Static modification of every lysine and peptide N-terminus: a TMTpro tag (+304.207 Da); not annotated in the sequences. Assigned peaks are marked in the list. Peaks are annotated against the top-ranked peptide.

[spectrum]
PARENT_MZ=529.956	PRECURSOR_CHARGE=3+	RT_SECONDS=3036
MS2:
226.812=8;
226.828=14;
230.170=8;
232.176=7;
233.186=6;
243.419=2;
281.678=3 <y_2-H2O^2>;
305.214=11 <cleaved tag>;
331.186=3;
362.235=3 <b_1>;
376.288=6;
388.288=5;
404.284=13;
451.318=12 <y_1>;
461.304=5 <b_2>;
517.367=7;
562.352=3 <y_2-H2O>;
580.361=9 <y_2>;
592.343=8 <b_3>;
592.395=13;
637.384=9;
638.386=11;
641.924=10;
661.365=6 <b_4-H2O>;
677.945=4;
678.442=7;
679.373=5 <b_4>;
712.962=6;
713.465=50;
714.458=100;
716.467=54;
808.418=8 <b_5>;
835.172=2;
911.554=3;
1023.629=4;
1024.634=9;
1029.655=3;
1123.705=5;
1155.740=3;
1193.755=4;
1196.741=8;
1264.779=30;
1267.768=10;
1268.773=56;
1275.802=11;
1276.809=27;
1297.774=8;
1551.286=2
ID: GVMSEAEEK, 90%
Share of listed intensity explained: 12%
Bond coverage: 7 of 8
Protein: Glutamine--fructose-6-phosphate aminotransferase [isomerizing] (glmS, Q6MHW0)
Position in protein: 443-451
Stretches of unproven order: A6-E7

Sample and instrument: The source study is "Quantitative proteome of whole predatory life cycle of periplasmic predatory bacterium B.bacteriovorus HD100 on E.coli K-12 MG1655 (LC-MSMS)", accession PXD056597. Sample organism: Bdellovibrio bacteriovorus HD100. Conditions of this sample: strain: HD100 and K-12 MG1655; material: cell pellet; genotype: wild type; medium: Ca/HEPES buffer. For digestion, trypsin was used. The experiment used Orbitrap Fusion Lumos as its mass spectrometer.